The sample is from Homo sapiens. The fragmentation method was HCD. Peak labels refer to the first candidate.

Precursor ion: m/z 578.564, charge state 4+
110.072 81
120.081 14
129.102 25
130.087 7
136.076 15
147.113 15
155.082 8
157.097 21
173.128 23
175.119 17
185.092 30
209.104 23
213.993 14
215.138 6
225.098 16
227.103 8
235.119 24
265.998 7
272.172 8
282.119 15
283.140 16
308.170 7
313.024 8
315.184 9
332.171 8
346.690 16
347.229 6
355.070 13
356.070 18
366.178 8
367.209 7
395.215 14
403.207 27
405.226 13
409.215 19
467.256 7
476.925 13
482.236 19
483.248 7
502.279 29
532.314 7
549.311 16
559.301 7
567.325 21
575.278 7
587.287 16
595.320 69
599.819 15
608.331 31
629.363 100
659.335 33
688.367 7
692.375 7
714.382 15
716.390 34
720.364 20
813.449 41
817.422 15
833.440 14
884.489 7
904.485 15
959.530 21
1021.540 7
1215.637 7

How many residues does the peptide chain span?
Length: 23 residues.

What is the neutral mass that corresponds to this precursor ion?
(m/z − 1.00728) × 4 = 2310.227 Da.

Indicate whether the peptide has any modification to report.
No modifications to list.

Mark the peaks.
147.113: y1; 347.229: y3; 532.314: y5; 629.363: y6; 315.184: y6^2+; 716.390: y7; 813.449: y8; 884.489: y9; 1021.540: y10; 1215.637: y12; 608.331: y12^2+; 482.236: b5; 595.320: b6; 692.375: b7; 346.690: b7^2+; 395.215: b8^2+; 959.530: b10; 714.382: b14^2+; 129.102: y1-18; 130.087: y1-17; 599.819: y12-17^2+; 173.128: a2; 567.325: a6; 155.082: internal-PG; 157.097: internal-PS-28; 185.092: internal-PS; 209.104: internal-AH; 225.098: internal-SH; 235.119: internal-HP; 282.119: internal-SHG; 283.140: internal-PGQ; 308.170: internal-HGL; 332.171: internal-HPP; 403.207: internal-AHPP; 405.226: internal-HGLP; 502.279: internal-PPVAH; 110.072: imm H

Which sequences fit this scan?
SLSHGLPPVAHPPHAPSPGQTVK
Estimated probability: 99%

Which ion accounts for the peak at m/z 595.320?
m/z 595.320 corresponds to b6, i.e. the first 6 residues (SLSHGL), charge 1+.

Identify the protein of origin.
C-terminal-binding protein 1 (CTBP1, Q13363), residues 406 to 428.

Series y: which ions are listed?
y1, y3, y5, y6, y7, y8, y9, y10 and y12.

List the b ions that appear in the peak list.
b5, b6, b7, b8, b10 and b14.